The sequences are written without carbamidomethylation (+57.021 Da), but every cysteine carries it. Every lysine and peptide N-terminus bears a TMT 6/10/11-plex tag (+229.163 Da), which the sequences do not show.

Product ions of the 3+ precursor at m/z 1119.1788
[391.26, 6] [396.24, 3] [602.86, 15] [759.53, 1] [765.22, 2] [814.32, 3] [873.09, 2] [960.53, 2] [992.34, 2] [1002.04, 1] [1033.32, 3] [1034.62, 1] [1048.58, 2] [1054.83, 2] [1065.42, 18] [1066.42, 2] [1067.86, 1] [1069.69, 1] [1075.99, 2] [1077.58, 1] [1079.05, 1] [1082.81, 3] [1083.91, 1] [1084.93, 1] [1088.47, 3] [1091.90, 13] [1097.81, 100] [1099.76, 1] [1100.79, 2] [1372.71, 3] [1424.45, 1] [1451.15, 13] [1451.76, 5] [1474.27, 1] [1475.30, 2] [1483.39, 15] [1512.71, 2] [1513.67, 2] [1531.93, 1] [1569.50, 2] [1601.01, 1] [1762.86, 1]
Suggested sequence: TNTNVNCPIECFM(+15.99)PLDVQADREDSRE
ID confidence: probable
Modified residues: oxidation on M13; Calculated monoisotopic mass: 3354.5118 Da; Precursor error: +0.8 ppm; Matched intensity: 20%; Bond coverage: 4 of 25; Source protein: Fibronectin (FN1, P02751); Protein positions: 2452-2477; Organism: Homo sapiens; Measured neutral mass: 3354.515 Da; Residues whose order the peaks leave open: T1-C7, P8-E10, C11-D20, R21-D23, S24-E26
Peak labels:
[391.26, 6] [y3] [396.24, 3] [y6++] [602.86, 15] [y10++ or y15-H2O+++] [759.53, 1] [?] [765.22, 2] [?] [814.32, 3] [?] [873.09, 2] [?] [960.53, 2] [?] [992.34, 2] [?] [1002.04, 1] [?] [1033.32, 3] [b7] [1034.62, 1] [?] [1048.58, 2] [?] [1054.83, 2] [?] [1065.42, 18] [?] [1066.42, 2] [?] [1067.86, 1] [?] [1069.69, 1] [?] [1075.99, 2] [?] [1077.58, 1] [?] [1079.05, 1] [?] [1082.81, 3] [?] [1083.91, 1] [?] [1084.93, 1] [?] [1088.47, 3] [y9-NH3] [1091.90, 13] [?] [1097.81, 100] [?] [1099.76, 1] [?] [1100.79, 2] [?] [1372.71, 3] [b10] [1424.45, 1] [?] [1451.15, 13] [?] [1451.76, 5] [?] [1474.27, 1] [?] [1475.30, 2] [?] [1483.39, 15] [b23++] [1512.71, 2] [?] [1513.67, 2] [?] [1531.93, 1] [?] [1569.50, 2] [?] [1601.01, 1] [?] [1762.86, 1] [?]

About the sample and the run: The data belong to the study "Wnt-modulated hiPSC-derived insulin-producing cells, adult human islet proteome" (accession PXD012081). Species sampled: Homo sapiens. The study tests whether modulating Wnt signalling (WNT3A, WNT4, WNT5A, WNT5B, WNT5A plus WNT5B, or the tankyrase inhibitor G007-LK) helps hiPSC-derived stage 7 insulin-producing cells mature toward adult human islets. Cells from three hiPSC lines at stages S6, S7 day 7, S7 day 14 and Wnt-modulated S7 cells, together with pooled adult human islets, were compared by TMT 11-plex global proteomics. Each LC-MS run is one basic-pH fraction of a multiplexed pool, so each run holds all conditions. The sample: run type: fraction series; material: hiPSC-derived pancreatic endocrine cells and adult pancreatic islets (mixed in TMT pool); extract: basic pH reversed-phase peptide fraction. Digestion was done with trypsin. Peptides were fragmented with CID and the spectra were recorded on Orbitrap Fusion. MS2 resolution: low (0.5 m/z tolerance).